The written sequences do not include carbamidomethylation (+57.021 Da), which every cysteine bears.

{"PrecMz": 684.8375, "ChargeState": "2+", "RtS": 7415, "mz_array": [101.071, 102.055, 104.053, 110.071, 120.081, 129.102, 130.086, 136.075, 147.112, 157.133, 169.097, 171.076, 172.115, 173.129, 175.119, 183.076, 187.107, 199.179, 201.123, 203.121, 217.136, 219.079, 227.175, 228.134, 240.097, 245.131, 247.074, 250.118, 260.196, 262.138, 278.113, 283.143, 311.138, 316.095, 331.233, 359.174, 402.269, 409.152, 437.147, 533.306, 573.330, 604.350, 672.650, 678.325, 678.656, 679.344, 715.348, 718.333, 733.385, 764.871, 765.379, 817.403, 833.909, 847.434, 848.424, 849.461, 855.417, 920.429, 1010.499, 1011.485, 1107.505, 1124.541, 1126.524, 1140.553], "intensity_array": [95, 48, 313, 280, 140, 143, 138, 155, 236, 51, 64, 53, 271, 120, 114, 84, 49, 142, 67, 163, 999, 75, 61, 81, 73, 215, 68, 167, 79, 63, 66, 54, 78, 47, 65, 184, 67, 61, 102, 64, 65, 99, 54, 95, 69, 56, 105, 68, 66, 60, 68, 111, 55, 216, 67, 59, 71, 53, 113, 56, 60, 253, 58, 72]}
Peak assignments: immonium E = 102.055, immonium M = 104.053, y(1)-H2O = 129.102, y(1)-NH3 = 130.086, immonium Y = 136.075, y(1) = 147.112, a(2) = 217.136, int. IN = 228.134, b(2) = 245.131, int. NY-CO = 250.118, y(2) = 260.196, int. NY = 278.113, y(3) = 331.233, b(3) = 359.174, y(4) = 402.269, y(5) = 533.306, y(6) = 604.350, y(7) = 733.385, y(8) = 847.434, y(9) = 1010.499, y(10)-NH3 = 1107.505, y(10) = 1124.541
Likeliest peptide: MINYNEAMAAIK
Confidence: 99%
Molecular formula: C59H97N15O18S2; Monoisotopic mass: 1367.6577 Da; Neutral mass: 1367.660 Da

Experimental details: Biological source: Homo sapiens. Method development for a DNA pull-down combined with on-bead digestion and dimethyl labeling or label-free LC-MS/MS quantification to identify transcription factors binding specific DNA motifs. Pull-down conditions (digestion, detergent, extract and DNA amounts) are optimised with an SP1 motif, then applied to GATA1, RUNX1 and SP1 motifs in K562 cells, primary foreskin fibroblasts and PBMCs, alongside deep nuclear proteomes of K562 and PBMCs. Conditions of this sample: strain: K562; treatment: none (nuclear proteome); extract: nuclear extract, FASP digest; method: label-free, SAX fractionation; fraction: SAX pH 6. Fragmentation mode: HCD.